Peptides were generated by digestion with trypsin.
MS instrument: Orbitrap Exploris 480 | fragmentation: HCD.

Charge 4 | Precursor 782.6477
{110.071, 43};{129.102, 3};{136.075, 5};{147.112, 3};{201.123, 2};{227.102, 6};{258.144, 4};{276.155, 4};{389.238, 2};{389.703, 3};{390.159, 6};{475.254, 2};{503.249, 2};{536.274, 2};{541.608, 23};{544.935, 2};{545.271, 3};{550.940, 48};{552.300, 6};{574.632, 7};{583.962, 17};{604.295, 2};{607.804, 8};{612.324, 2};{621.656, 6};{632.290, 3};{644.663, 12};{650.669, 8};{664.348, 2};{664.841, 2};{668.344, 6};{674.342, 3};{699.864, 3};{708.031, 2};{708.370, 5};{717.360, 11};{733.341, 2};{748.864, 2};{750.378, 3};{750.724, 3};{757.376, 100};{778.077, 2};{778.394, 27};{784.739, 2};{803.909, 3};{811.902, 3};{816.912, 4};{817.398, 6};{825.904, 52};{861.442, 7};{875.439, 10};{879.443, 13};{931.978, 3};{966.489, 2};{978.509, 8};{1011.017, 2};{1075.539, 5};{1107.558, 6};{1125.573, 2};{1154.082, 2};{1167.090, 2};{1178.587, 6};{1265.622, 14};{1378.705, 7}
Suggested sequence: IANRNPYRNDIADHVISAEVTPEYIEK
Match probability: 0.99
Also possible: none close
Monoisotopic mass: 3126.5734 Da | Intensity explained: 82% | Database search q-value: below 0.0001 | Neutral mass: 3126.562 Da | Order not shown by the fragments: I1-D10, P22-E23
Interpreted peaks:
y1 +K: 147.112
y2 +E: 276.155
y3 +I: 389.238
y4 +Y: 552.300
y6 +PE: 778.394
y6++: 389.703
y7 +T: 879.443
y8 +V: 978.509
y9 +E: 1107.558
y10 +A: 1178.587
y11 +S: 1265.622
y12 +I: 1378.705
b10++: 607.804
b11++ +I: 664.348
b12++ +A: 699.864
b13++ +D: 757.376
b14++ +H: 825.904
b14+++: 550.940
b15++ +V: 875.439
b15+++: 583.962
b16++ +I: 931.978
b16+++: 621.656
b17+++ +S: 650.669
b18++ +A: 1011.017
b18+++: 674.342
b19++ +E: 1075.539
b19+++: 717.360
b20+++ +V: 750.378
y1-H2O: 129.102
y2-H2O: 258.144
y9-H2O++: 545.271
b13-NH3++: 748.864
b14-NH3++: 817.398
b17-H2O++: 966.489
b21-NH3++: 1167.090
IS internal: 201.123
PE internal: 227.102
PEYI internal: 503.249
PEYIE internal: 632.290
imm. H: 110.071
imm. Y: 136.075